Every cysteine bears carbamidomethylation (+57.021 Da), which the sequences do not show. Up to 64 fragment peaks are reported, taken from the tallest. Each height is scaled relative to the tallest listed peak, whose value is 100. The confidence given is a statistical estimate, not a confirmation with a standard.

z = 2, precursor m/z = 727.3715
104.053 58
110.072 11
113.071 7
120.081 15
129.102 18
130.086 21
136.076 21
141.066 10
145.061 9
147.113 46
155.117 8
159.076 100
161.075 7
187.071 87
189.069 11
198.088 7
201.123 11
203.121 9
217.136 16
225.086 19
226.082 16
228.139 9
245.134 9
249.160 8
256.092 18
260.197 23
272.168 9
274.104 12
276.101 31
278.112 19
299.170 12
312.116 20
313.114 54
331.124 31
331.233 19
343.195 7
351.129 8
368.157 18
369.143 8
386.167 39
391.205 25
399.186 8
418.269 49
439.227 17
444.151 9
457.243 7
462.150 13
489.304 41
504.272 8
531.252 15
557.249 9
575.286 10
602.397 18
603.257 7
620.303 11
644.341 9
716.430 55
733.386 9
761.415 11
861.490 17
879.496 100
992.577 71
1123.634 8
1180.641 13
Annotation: 104.053 = imm. M, 129.102 = y1-18, 130.086 = y1-17, 136.076 = imm. Y, 145.061 = int. SG, 147.113 = y1, 159.076 = a2, 161.075 = int. GM-28, 187.071 = b2, 189.069 = int. GM, 217.136 = int. ML-28, 245.134 = int. ML, 256.092 = b3-18, 260.197 = y2, 274.104 = b3, 276.101 = int. SGM, 278.112 = int. YN, 299.170 = int. NLA, 313.114 = b4-18, 331.124 = b4, 331.233 = y3, 343.195 = int. LASA, 418.269 = y4, 444.151 = b5-18, 489.304 = y5, 716.430 = y7, 861.490 = y8-18, 879.496 = y8, 992.577 = y9, 1180.641 = y11
Suggested sequence: DASGMLYNLASAIK
Match confidence: 0.99
Molecular formula: C63H104N16O21S; Monoisotopic mass: 1452.7283 Da; Share of listed intensity explained: 70%; Cleavages seen: 11 of 13; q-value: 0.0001; Precursor neutral mass: 1452.728 Da

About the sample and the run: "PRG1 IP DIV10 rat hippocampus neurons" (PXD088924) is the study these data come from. Sample origin: Rattus norvegicus. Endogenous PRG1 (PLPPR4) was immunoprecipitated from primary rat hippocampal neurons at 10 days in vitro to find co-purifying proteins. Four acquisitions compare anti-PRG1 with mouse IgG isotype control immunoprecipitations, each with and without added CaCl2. Conditions of this sample: material: primary hippocampal neurons, immunoprecipitate; time: 10 days in vitro. Digestion enzyme: trypsin. The mass spectrometer used for acquisition was Q Exactive HF-X. These are deconvoluted peaks, so an ion of higher charge, the precursor included, can appear at its 1+ m/z.